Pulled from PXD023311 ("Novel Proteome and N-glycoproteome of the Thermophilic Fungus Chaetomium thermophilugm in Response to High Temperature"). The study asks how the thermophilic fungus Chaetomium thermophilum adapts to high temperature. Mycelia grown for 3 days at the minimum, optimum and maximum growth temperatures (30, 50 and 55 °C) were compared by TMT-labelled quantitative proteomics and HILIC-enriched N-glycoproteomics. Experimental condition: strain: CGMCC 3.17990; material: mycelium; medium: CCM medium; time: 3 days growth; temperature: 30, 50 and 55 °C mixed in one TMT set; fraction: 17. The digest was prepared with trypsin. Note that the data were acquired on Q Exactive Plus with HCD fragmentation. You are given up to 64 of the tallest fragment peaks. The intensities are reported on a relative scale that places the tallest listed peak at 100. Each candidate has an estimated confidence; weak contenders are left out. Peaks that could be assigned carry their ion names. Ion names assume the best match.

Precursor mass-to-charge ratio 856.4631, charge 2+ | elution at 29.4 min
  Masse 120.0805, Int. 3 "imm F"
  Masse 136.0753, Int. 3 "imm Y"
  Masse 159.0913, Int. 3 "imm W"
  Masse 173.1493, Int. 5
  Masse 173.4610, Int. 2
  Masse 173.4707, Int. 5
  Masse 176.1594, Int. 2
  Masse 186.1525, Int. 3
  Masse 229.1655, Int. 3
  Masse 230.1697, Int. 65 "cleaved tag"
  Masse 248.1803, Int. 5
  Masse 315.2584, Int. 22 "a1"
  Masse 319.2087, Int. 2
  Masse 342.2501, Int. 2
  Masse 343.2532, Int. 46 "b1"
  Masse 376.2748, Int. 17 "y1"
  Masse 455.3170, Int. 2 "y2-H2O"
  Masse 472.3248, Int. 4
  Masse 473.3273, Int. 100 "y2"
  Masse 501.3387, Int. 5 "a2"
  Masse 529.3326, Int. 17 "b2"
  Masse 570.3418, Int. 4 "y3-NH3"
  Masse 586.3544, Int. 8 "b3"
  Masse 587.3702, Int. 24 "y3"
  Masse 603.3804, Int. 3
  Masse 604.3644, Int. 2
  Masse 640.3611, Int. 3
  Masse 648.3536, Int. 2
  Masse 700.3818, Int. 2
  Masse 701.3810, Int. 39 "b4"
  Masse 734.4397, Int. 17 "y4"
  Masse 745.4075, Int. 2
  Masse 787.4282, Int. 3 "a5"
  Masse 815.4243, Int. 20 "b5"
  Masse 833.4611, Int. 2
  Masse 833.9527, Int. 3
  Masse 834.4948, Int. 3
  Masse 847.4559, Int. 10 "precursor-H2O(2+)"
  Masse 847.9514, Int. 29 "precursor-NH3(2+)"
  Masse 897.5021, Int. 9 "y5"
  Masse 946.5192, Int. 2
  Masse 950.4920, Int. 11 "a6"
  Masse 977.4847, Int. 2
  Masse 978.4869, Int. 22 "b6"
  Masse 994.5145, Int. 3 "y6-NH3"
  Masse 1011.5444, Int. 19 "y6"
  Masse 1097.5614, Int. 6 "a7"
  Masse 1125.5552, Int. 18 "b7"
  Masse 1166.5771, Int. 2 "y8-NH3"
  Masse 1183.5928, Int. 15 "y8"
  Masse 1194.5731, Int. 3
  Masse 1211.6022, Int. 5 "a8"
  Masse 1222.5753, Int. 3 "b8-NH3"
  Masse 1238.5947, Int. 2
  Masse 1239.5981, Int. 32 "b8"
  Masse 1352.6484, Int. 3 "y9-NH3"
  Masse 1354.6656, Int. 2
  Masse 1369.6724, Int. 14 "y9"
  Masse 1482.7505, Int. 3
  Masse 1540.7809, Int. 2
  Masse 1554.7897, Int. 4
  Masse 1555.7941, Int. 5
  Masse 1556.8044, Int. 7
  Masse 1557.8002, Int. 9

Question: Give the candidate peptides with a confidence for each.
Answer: {"(+229.16)-LWGDNYFNPK(+229.16)": "99%"}

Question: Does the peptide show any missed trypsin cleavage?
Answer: None present.

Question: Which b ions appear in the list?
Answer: b1, b2, b3, b4, b5, b6, b7 and b8.

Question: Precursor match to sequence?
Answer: Calculated m/z 856.4640 implies an error of -1.1 ppm.

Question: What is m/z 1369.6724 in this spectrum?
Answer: The ion y9 gives the peak at m/z 1369.6724; it corresponds to the last 9 residues (WGDNYFNPK), charge 1+.